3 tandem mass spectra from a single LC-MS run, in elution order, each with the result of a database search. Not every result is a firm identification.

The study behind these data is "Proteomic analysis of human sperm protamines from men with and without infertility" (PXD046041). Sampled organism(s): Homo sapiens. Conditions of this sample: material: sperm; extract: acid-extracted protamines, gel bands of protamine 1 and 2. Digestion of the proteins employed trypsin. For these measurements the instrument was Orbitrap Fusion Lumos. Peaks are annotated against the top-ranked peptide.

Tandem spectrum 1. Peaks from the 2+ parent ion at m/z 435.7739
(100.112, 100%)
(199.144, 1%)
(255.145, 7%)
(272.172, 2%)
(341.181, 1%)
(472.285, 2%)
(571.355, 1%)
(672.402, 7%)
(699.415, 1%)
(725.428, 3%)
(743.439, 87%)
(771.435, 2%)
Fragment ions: no ion series assigned
Candidate sequences: not identified

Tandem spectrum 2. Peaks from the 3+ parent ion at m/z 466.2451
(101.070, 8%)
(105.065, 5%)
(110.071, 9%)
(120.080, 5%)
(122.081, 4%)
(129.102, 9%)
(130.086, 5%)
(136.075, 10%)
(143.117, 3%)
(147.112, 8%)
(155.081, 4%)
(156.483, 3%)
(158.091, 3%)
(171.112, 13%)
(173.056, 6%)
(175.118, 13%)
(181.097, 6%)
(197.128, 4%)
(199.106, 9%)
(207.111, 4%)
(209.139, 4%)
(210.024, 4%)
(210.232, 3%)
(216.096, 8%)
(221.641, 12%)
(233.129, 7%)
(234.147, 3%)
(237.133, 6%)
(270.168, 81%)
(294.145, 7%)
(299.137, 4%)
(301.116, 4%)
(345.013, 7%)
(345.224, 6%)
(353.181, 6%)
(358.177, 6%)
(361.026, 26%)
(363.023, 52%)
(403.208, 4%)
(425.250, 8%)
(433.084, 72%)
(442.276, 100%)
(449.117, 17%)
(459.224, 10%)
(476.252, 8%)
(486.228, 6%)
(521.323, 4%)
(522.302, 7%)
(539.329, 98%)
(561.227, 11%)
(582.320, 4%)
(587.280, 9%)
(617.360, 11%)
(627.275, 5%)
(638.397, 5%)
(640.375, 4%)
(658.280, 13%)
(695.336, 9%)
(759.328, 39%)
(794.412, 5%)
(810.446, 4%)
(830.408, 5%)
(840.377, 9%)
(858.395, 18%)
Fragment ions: y1 at 175.118, y3 at 345.224, y4 at 442.276, y4++ at 221.641, y5 at 539.329, y5++ at 270.168, y6 at 638.397, y8 at 810.446, b2 at 199.106, b4 at 459.224, b5 at 587.280, b7 at 759.328, b8 at 858.395, y1-NH3 at 158.091, y4-NH3 at 425.250, y5-NH3 at 522.302, b2-H2O at 181.097, b6-NH3 at 627.275, a2 at 171.112, a8 at 830.408, int(PG) at 155.081, int(GD) at 173.056, int(VP) at 197.128, int(QGD) at 301.116, int(PPY) at 358.177, int(PYQGD) at 561.227, int(PPYQGD) at 658.280, Imm-Q at 101.070, Imm-Y at 136.075
Candidate sequences:
1. TPPYQGDVPPGIR (prob. 99%)
Calculated mass: 1395.7147 Da
Share of listed intensity explained: 60%
Source protein: Isoform EP2D of Sperm-associated antigen 11B (SPAG11B, Q08648-4)
Species: Homo sapiens

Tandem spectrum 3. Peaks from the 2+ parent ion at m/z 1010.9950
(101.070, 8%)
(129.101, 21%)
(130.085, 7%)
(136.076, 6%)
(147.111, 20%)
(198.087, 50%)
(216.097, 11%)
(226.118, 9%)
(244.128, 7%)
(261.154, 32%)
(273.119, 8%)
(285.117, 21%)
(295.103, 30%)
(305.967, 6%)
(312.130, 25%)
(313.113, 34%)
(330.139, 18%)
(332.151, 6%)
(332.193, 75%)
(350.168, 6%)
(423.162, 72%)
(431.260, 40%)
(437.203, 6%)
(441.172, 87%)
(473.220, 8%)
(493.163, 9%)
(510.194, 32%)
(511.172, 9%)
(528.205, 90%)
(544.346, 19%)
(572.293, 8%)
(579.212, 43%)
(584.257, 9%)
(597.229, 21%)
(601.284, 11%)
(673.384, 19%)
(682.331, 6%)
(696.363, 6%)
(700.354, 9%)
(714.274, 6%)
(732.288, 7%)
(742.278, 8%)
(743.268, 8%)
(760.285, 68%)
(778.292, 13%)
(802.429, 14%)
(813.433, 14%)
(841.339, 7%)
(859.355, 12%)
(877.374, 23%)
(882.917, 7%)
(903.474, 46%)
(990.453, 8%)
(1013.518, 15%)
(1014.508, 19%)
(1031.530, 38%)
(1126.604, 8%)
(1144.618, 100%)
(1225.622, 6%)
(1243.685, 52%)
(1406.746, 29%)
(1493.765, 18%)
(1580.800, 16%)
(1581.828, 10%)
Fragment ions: y1 at 147.111, y2 at 261.154, y3 at 332.193, y4 at 431.260, y5 at 544.346, y6 at 673.384, y7 at 802.429, y8 at 903.474, y9 at 1031.530, y10 at 1144.618, y11 at 1243.685, y12 at 1406.746, y13 at 1493.765, y14 at 1580.800, b4 at 313.113, b5 at 441.172, b6 at 528.205, b8 at 778.292, b9 at 877.374, b10 at 990.453, y1-H2O at 129.101, y1-NH3 at 130.085, y2-NH3 at 244.128, y9-H2O at 1013.518, y9-NH3 at 1014.508, y10-H2O at 1126.604, b4-H2O at 295.103, b5-H2O at 423.162, b6-H2O at 510.194, b6-NH3 at 511.172, b7-H2O at 597.229, b8-H2O at 760.285, b9-H2O at 859.355, a3 at 198.087, a4 at 285.117, int(SQ) at 216.097, int(GSQ) at 273.119, int(GGSQ) at 330.139, int(SYV) at 350.168, int(SSYV) at 437.203, int(TEEL) at 473.220, Imm-Q at 101.070, Imm-Y at 136.076
Candidate sequences:
1. [-17.0265]-QGGSQSSYVLQTEELVANK (prob. 99%)
Calculated mass: 2019.9749 Da
Share of listed intensity explained: 85%
Source protein: Semenogelin-1 (SEMG1, P04279)
Species: Homo sapiens